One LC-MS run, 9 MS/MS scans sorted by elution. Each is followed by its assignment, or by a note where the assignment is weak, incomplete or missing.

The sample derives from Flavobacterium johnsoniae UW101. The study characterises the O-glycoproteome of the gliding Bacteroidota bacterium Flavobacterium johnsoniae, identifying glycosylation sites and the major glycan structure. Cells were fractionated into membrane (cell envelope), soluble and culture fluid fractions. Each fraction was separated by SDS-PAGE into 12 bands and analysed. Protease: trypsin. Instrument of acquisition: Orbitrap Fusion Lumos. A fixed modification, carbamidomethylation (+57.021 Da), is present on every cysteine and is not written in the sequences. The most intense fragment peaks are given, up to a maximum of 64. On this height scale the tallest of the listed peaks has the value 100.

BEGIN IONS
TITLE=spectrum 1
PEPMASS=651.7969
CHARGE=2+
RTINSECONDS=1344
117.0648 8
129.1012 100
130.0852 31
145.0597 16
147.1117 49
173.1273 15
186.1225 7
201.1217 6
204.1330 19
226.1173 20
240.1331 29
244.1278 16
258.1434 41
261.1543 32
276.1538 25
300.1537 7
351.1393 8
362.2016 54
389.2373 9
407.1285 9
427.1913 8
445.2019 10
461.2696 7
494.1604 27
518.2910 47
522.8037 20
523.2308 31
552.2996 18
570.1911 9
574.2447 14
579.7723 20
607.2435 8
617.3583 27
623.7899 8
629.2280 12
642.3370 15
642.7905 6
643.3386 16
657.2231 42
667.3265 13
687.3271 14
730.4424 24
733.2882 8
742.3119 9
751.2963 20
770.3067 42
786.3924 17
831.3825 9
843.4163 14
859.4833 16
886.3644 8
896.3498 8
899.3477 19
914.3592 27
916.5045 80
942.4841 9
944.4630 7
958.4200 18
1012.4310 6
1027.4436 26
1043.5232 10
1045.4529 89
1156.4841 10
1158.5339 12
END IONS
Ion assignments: a2 at 117.0648, y1-H2O at 129.1012, y1-NH3 at 130.0852, b2 at 145.0597, y1 at 147.1117, b3-H2O at 240.1331, b3 at 258.1434, y2 at 276.1538, y3 at 389.2373, D(-h2o)GHD internal at 407.1285, y9++ at 523.2308, y4 at 552.2996, y10++ at 579.7723, precursor-H2O++ at 642.7905, y5 at 667.3265, b8-H2O at 733.2882, b8 at 751.2963, a9 at 886.3644, b9-H2O at 896.3498, b9 at 914.3592, y8 at 958.4200, b10 at 1027.4436, y9 at 1045.4529, b11 at 1156.4841, y10 at 1158.5339
Proposed sequence: GSLSD(-h2o)GHDYIEK, 0.80; or something else, 0.20

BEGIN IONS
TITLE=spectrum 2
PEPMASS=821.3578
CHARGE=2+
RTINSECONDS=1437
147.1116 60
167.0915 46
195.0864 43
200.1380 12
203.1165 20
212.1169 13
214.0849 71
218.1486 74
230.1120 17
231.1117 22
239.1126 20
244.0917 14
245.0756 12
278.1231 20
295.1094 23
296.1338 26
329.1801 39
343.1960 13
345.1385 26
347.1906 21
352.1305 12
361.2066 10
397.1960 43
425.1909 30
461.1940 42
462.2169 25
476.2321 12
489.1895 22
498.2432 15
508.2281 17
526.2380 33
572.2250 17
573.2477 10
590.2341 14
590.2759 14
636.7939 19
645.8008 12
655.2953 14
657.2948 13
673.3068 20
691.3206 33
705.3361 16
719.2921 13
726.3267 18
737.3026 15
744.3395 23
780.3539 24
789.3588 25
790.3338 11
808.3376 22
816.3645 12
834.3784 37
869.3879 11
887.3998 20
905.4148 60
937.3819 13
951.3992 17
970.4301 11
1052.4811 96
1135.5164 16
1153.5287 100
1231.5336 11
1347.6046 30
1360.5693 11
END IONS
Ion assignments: y1 at 147.1116, GH-CO internal at 167.0915, GH internal at 195.0864, y2-H2O at 200.1380, y2 at 218.1486, TQ internal at 230.1120, b2-CH4SO at 231.1117, HT internal at 239.1126, QD internal at 244.0917, DE internal at 245.0756, GHT-H2O internal at 278.1231, b2 at 295.1094, GHT internal at 296.1338, y3-H2O at 329.1801, TQD internal at 345.1385, y3 at 347.1906, b3 at 352.1305, b4-CH4SO at 425.1909, a4 at 461.1940, y4 at 462.2169, b4 at 489.1895, b5-CH4SO at 526.2380, b5-H2O at 572.2250, y5-NH3 at 573.2477, b5 at 590.2341, y5 at 590.2759, y11-H2O++ at 636.7939, y11++ at 645.8008, y6-H2O at 673.3068, y6 at 691.3206, b6-H2O at 719.2921, b6 at 737.3026, b7-CH4SO at 744.3395, precursor-CH4SO++ at 789.3588, b7-H2O at 790.3338, b7 at 808.3376, y7-H2O at 816.3645, y7 at 834.3784, y8-H2O at 887.3998, y8 at 905.4148, b8 at 951.3992, y9 at 1052.4811, y10-H2O at 1135.5164, y10 at 1153.5287, b11-CH4SO at 1231.5336, y12 at 1347.6046, b12-CH4SO at 1360.5693
Proposed sequence: FM(ox)GHTFAE(me)TQDEAK, 0.85; or something else, 0.15
PTMs: oxidation on M2 and methylation on E8 | Precursor error: -7.9 ppm | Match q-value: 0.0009 | Stretches of unproven order: F1-M2

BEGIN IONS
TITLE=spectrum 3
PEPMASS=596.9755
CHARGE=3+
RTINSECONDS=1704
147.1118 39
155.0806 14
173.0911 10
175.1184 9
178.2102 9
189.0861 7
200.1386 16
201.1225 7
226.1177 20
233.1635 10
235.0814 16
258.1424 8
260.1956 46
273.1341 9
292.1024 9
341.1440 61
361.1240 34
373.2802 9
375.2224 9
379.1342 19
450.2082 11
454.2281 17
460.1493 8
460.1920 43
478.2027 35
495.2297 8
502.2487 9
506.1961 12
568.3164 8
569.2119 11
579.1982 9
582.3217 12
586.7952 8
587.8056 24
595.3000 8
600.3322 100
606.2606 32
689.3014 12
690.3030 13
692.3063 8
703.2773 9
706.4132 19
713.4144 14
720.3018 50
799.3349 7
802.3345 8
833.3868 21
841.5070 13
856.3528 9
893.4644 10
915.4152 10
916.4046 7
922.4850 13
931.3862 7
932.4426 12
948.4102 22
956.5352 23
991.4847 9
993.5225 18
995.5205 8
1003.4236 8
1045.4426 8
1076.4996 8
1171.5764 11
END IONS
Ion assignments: y1 at 147.1118, PQ internal at 226.1177, b2 at 235.0814, y2 at 260.1956, b3 at 292.1024, PQD internal at 341.1440, b4-H2O at 361.1240, y3 at 375.2224, b4 at 379.1342, a5 at 450.2082, IPQD internal at 454.2281, b5-H2O at 460.1920, b5 at 478.2027, y5-H2O at 582.3217, b11++ at 595.3000, y5 at 600.3322, b6 at 606.2606, a7 at 692.3063, b7-NH3 at 703.2773, y6 at 713.4144, b7 at 720.3018, b8 at 833.3868, y7 at 841.5070, b9-NH3 at 931.3862, b9 at 948.4102, y8 at 956.5352, b10 at 1076.4996, b11-H2O at 1171.5764
Proposed sequence: HN(-nh3)GSVQNIDKIPQDLK, 0.75; or something else, 0.25

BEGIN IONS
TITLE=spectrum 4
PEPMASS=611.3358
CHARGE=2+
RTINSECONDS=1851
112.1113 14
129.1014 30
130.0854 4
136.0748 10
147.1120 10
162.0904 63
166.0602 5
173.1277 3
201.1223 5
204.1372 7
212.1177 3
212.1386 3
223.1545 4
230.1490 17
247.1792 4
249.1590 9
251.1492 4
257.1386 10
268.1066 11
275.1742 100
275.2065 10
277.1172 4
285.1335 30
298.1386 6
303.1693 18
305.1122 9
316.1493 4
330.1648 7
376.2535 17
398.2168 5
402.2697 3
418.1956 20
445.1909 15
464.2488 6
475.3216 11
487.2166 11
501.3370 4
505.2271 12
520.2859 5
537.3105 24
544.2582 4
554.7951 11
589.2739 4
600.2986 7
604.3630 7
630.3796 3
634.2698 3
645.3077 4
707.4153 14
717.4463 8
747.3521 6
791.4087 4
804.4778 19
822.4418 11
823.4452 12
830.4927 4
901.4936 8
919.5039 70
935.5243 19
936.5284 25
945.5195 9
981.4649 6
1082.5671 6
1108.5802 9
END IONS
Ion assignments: a1 at 112.1113, y1-H2O at 129.1014, y1-NH3 at 130.0854, Imm-Y at 136.0748, y1 at 147.1120, SL-CO internal at 173.1277, SL internal at 201.1223, TK-H2O internal at 212.1386, TK internal at 230.1490, a2 at 275.1742, y2 at 275.2065, DSL-H2O internal at 298.1386, b2 at 303.1693, DSL internal at 316.1493, SLE internal at 330.1648, y3 at 376.2535, b3 at 418.1956, DSLE internal at 445.1909, y4 at 475.3216, b4-H2O at 487.2166, b4 at 505.2271, b5-H2O at 600.2986, y5 at 604.3630, y6 at 717.4463, b6 at 747.3521, y7 at 804.4778, y8-H2O at 901.4936, y8 at 919.5039, y9 at 1082.5671
Proposed sequence: (+26)-IYDSLEVTKK, 0.50; or something else, 0.50

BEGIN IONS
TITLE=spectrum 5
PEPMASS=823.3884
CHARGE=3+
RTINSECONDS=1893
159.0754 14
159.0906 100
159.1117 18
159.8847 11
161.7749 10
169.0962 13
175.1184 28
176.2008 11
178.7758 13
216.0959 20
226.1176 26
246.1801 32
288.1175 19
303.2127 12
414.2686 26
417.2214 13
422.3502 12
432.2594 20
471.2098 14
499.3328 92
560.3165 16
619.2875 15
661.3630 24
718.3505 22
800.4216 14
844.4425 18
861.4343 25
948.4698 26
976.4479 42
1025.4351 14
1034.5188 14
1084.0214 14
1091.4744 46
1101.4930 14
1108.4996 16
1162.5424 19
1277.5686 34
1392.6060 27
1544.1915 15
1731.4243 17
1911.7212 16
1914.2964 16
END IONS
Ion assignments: SA internal at 159.0754, Imm-W at 159.0906, a2 at 159.1117, b2-H2O at 169.0962, y2 at 246.1801, SAE internal at 288.1175, PYR internal at 417.2214, y3 at 432.2594, y5 at 560.3165, y6 at 661.3630, b6 at 718.3505, y8 at 861.4343, y9 at 948.4698, y18++ at 1084.0214, b9 at 1162.5424, b10 at 1277.5686, b11 at 1392.6060
Proposed sequence: VSDPYRW(ox)LEDDKSAETGAWVK, 0.70; or something else, 0.30

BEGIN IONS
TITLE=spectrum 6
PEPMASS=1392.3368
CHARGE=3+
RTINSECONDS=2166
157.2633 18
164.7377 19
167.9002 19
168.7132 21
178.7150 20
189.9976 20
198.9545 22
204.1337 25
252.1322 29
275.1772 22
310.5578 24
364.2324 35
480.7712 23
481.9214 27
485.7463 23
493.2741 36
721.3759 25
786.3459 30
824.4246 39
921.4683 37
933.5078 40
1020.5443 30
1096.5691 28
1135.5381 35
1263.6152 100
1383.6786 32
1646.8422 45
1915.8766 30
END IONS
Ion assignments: b3 at 364.2324, b4 at 493.2741, y7 at 921.4683, b9 at 933.5078, y8 at 1020.5443, b10 at 1096.5691, y11 at 1263.6152
Proposed sequence: LIHENGGLVYMDGANM(ox)NAQVGLTNPATIGADVCHLNLHK via the M+1 peak, 0.30; or LIHENGGLVYM(ox)DGANMNAQVGLTNPATIGADVCHLNLHK via the M+1 peak, 0.25; or something else, 0.45
Same sequence; the site is what is uncertain.

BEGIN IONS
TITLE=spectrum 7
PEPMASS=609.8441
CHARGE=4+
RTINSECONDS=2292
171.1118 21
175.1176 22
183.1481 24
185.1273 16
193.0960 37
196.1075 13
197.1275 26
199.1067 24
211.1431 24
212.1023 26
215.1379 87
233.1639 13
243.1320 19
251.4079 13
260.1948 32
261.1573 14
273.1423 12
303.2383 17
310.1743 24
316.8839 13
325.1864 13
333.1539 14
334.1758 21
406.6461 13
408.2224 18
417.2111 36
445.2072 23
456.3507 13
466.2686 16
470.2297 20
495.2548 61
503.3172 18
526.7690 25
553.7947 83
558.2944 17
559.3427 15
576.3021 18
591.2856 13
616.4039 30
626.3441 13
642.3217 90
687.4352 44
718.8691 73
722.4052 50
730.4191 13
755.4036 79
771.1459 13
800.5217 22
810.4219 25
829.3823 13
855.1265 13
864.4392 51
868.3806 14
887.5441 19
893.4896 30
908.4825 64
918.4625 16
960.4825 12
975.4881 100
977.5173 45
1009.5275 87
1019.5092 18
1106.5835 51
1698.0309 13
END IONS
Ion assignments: b2-NH3 at 199.1067, y2 at 303.2383, b8++ at 470.2297, y4 at 503.3172, b9++ at 526.7690, b10++ at 576.3021, y5 at 616.4039, y6 at 687.4352, b13++ at 718.8691, y7 at 800.5217, b15-NH3++ at 810.4219, y8 at 887.5441
Proposed sequence: KSETENLHLVVADLSLALAEK(me2)K, 0.35; or something else, 0.65

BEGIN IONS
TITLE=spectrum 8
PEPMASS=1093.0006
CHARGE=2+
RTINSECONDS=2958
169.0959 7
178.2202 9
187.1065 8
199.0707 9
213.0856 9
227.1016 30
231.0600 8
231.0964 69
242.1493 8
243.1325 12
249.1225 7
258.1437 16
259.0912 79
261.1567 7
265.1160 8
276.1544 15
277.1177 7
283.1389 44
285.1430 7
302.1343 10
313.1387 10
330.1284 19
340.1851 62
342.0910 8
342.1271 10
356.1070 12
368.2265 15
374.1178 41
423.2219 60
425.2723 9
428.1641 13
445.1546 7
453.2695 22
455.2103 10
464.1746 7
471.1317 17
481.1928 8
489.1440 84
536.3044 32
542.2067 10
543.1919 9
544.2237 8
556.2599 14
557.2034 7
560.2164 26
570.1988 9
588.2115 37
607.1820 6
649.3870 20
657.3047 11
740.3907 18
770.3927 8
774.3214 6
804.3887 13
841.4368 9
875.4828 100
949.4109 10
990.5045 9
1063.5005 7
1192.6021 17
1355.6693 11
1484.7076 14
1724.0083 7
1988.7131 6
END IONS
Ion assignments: -
Proposed sequence: none found

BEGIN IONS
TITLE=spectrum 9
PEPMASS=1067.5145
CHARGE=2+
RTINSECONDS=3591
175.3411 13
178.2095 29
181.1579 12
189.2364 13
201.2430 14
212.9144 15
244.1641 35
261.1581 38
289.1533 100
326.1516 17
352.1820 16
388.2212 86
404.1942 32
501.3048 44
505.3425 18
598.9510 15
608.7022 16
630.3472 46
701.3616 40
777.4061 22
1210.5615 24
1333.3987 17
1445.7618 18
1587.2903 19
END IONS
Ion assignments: y2 at 244.1641, a2 at 261.1581, b2 at 289.1533, b3 at 388.2212, y3 at 404.1942, b4 at 501.3048, b5 at 630.3472, y6 at 701.3616, y10 at 1210.5615
Proposed sequence: (+26)-VYVLEFFFTTCPSICPK, 0.90
PTMs: an acetaldehyde adduct on the N-terminus | Precursor error: -8.0 ppm | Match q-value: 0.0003 | Stretches of unproven order: V1-Y2, F8-C11, P12-I14, P16-K17